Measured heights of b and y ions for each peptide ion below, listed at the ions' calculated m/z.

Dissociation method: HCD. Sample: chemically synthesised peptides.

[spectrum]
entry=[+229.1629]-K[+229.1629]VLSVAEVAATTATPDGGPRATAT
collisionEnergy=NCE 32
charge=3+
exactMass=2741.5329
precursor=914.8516
1) 343.7519/1 (b_2++)
2) 400.2939/4 (b_3++)
3) 443.8099/7 (b_4++)
4) 471.7356/10 (y_10++)
5) 493.3441/13 (b_5++)
6) 522.2595/2 (y_11++)
7) 528.8627/21 (b_6++)
8) 587.4281/2 (b_1)
9) 593.3840/100 (b_7++)
10) 616.3413/2 (y_6)
11) 642.9182/80 (b_8++)
12) 673.3628/2 (y_7)
13) 678.4368/92 (b_9++)
14) 686.4965/1 (b_2)
15) 713.9553/56 (b_10++)
16) 730.3842/39 (y_8)
17) 764.4792/15 (b_11++)
18) 799.5806/2 (b_3)
19) 815.0030/2 (b_12++)
20) 845.4112/12 (y_9)
21) 850.5215/1 (b_13++)
22) 886.6126/2 (b_4)
23) 901.0454/4 (b_14++)
24) 942.4639/41 (y_10)
25) 985.6810/3 (b_5)
26) 1043.5116/9 (y_11)
27) 1056.7181/3 (b_6)
28) 1114.5487/11 (y_12)
29) 1185.7607/6 (b_7)
30) 1215.5964/10 (y_13)
31) 1284.8291/4 (b_8)
32) 1316.6440/9 (y_14)
33) 1355.8662/4 (b_9)
34) 1387.6812/6 (y_15)
35) 1426.9033/2 (b_10)
36) 1458.7183/5 (y_16)

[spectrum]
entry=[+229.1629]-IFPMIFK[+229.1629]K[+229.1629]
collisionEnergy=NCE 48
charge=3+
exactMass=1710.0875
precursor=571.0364
1) 343.2543/100 (b_1)
2) 367.2704/3 (y_2++)
3) 376.2757/44 (y_1)
4) 440.8047/7 (y_3++)
5) 490.3227/50 (b_2)
6) 497.3467/9 (y_4++)
7) 562.8669/5 (y_5++)
8) 587.3754/4 (b_3)
9) 611.3933/22 (y_6++)
10) 684.9276/6 (y_7++)
11) 718.4160/13 (b_4)
12) 733.5336/6 (y_2)
13) 831.5000/5 (b_5)
14) 880.6021/10 (y_3)
15) 978.5684/2 (b_6)
16) 993.6861/4 (y_4)
17) 1124.7266/3 (y_5)
18) 1221.7793/4 (y_6)

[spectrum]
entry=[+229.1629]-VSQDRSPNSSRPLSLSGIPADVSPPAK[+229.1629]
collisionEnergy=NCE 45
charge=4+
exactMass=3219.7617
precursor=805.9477
1) 272.6864/30 (y_3++)
2) 321.2128/16 (y_4++)
3) 329.2386/14 (b_1)
4) 376.2757/52 (y_1)
5) 408.2323/6 (b_5++)
6) 416.2707/5 (b_2)
7) 447.3128/37 (y_2)
8) 451.7483/1 (b_6++)
9) 544.3656/100 (y_3)
10) 557.2961/3 (b_8++)
11) 641.4184/61 (y_4)
12) 644.3282/2 (b_10++)
13) 647.6832/2 (b_16+++)
14) 659.3562/22 (b_4)
15) 666.6904/10 (b_17+++)
16) 704.3851/4 (b_18+++)
17) 722.3787/6 (b_11++)
18) 728.4504/15 (y_5)
19) 736.7360/1 (b_19+++)
20) 798.7573/7 (b_21+++)
21) 815.4573/4 (b_5)
22) 870.9631/1 (b_14++)
23) 902.4893/2 (b_6)
24) 971.0212/4 (b_16++)
25) 999.5421/18 (b_7)
26) 1056.0740/3 (b_18++)
27) 1110.6356/2 (y_9)
28) 1140.1189/2 (b_20++)
29) 1197.6323/15 (b_21++)

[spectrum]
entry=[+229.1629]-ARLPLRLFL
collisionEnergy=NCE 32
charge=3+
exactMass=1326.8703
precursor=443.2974
1) 132.1019/33 (y_1)
2) 229.1579/100 (b_2++)
3) 279.1703/19 (y_2)
4) 285.6999/18 (b_3++)
5) 301.2073/9 (b_1)
6) 334.2263/4 (b_4++)
7) 379.7498/19 (y_6++)
8) 390.7683/14 (b_5++)
9) 436.2918/3 (y_7++)
10) 457.3084/3 (b_2)
11) 468.8188/8 (b_6++)
12) 514.3424/1 (y_8++)
13) 525.3609/6 (b_7++)
14) 548.3555/10 (y_4)
15) 598.8951/3 (b_8++)
16) 661.4396/12 (y_5)
17) 758.4923/42 (y_6)
18) 871.5764/9 (y_7)

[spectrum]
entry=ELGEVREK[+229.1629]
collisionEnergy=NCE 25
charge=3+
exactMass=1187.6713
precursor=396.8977
1) 331.2133/8 (y_3++)
2) 376.2757/4 (y_1)
3) 380.7476/47 (y_4++)
4) 445.2689/8 (y_5++)
5) 473.7796/100 (y_6++)
6) 505.3183/2 (y_2)
7) 530.3217/6 (y_7++)

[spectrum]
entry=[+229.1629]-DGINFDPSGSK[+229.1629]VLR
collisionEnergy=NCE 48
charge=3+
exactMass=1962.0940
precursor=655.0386
1) 175.1190/94 (y_1)
2) 288.2030/13 (y_2)
3) 345.1971/69 (b_1)
4) 372.7683/1 (y_4++)
5) 387.2714/8 (y_3)
6) 402.2186/100 (b_2)
7) 416.2843/1 (y_5++)
8) 444.7950/4 (y_6++)
9) 488.3111/14 (y_7++)
10) 515.3027/44 (b_3)
11) 536.8375/40 (y_8++)
12) 629.3456/52 (b_4)
13) 776.4140/6 (b_5)
14) 888.5828/4 (y_6)
15) 891.4410/21 (b_6)
16) 975.6149/5 (y_7)
17) 1072.6676/14 (y_8)

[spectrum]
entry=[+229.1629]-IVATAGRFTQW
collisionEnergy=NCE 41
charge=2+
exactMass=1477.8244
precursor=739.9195
1) 205.0972/8 (y_1)
2) 333.1557/6 (y_2)
3) 343.2543/100 (b_1)
4) 369.1901/22 (y_5++)
5) 434.2034/3 (y_3)
6) 442.3227/54 (b_2)
7) 449.7872/15 (b_7++)
8) 513.3598/48 (b_3)
9) 573.8453/4 (b_9++)
10) 614.4075/50 (b_4)
11) 637.8746/5 (b_10++)
12) 685.4446/27 (b_5)
13) 737.3729/3 (y_5)
14) 742.4661/24 (b_6)
15) 794.3944/6 (y_6)
16) 865.4315/13 (y_7)
17) 966.4792/19 (y_8)
18) 1037.5164/39 (y_9)
19) 1136.5847/87 (y_10)

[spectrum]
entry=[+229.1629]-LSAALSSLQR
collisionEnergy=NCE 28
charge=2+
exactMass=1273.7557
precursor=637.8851
1) 175.1190/56 (y_1)
2) 343.2543/100 (b_1)
3) 430.2863/22 (b_2)
4) 501.3234/18 (b_3)
5) 572.3605/37 (b_4)
6) 590.3256/18 (y_5)
7) 685.4446/45 (b_5)
8) 703.4097/23 (y_6)
9) 772.4766/26 (b_6)
10) 774.4468/31 (y_7)
11) 845.4839/22 (y_8)
12) 859.5087/26 (b_7)
13) 932.5160/94 (y_9)
14) 972.5927/28 (b_8)
15) 1100.6512/43 (b_9)

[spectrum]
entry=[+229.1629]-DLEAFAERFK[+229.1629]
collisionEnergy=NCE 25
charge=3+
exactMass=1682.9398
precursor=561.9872
1) 340.2263/72 (y_3++)
2) 345.1971/21 (b_1)
3) 376.2757/33 (y_1)
4) 404.7476/3 (y_4++)
5) 440.2661/4 (y_5++)
6) 458.2812/6 (b_2)
7) 513.8004/5 (y_6++)
8) 523.3442/47 (y_2)
9) 549.3189/100 (y_7++)
10) 581.3087/29 (b_8++)
11) 587.3238/64 (b_3)
12) 613.8402/4 (y_8++)
13) 654.8429/10 (b_9++)
14) 658.3609/40 (b_4)
15) 670.3822/39 (y_9++)
16) 805.4293/27 (b_5)
17) 1005.5090/23 (b_7)

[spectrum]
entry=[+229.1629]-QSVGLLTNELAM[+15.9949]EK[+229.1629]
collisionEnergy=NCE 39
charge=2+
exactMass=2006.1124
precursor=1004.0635
1) 358.2288/100 (b_1)
2) 376.2757/86 (y_1)
3) 445.2608/99 (b_2)
4) 505.3183/39 (y_2)
5) 544.3292/57 (b_3)
6) 601.3507/82 (b_4)
7) 652.3537/6 (y_3)
8) 714.4348/70 (b_5)
9) 723.3909/7 (y_4)
10) 827.5188/40 (b_6)
11) 836.4749/5 (y_5)
12) 928.5665/15 (b_7)
13) 1042.6094/10 (b_8)
14) 1079.5604/2 (y_7)
15) 1171.6520/20 (b_9)
16) 1180.6082/2 (y_8)
17) 1284.7361/8 (b_10)
18) 1355.7732/6 (b_11)
19) 1463.7977/2 (y_11)

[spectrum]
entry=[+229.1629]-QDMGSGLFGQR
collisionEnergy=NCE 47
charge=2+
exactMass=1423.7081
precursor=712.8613
1) 175.1190/95 (y_1)
2) 303.1775/7 (y_2)
3) 358.2288/41 (b_1)
4) 360.1990/17 (y_3)
5) 473.2557/100 (b_2)
6) 507.2674/7 (y_4)
7) 604.2962/14 (b_3)
8) 620.3515/3 (y_5)
9) 661.3177/16 (b_4)
10) 677.3729/5 (y_6)
11) 748.3497/18 (b_5)
12) 764.4050/2 (y_7)
13) 805.3712/37 (b_6)
14) 821.4265/4 (y_8)
15) 918.4553/6 (b_7)
16) 952.4669/13 (y_9)
17) 1067.4939/2 (y_10)
18) 1250.6036/2 (b_10)

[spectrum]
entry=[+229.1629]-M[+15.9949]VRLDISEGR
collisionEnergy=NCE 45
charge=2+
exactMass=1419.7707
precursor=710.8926
1) 175.1190/60 (y_1)
2) 232.1404/100 (y_2)
3) 361.1830/6 (y_3)
4) 377.2056/2 (b_1)
5) 448.2150/14 (y_4)
6) 473.2592/3 (y_8++)
7) 522.7935/11 (y_9++)
8) 561.2991/78 (y_5)
9) 676.3260/15 (y_6)
10) 789.4101/18 (y_7)

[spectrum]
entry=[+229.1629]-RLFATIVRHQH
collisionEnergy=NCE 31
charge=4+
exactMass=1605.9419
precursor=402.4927
1) 156.0768/100 (y_1)
2) 193.6393/5 (b_1++)
3) 211.1008/2 (y_3++)
4) 284.1353/4 (y_2)
5) 323.7155/2 (b_3++)
6) 359.2341/6 (b_4++)
7) 395.2275/2 (y_6++)
8) 396.2589/24 (b_8+++)
9) 409.7579/17 (b_5++)
10) 421.1942/3 (y_3)
11) 441.9452/33 (b_9+++)
12) 445.7514/4 (y_7++)
13) 466.3000/15 (b_6++)
14) 481.2700/8 (y_8++)
15) 484.6314/42 (b_10+++)
16) 515.8342/9 (b_7++)
17) 554.8041/2 (y_9++)
18) 577.2953/3 (y_4)
19) 593.8847/19 (b_8++)
20) 662.4142/4 (b_9++)
21) 676.3638/3 (y_5)
22) 789.4478/2 (y_6)
23) 818.5086/2 (b_5)
24) 931.5927/2 (b_6)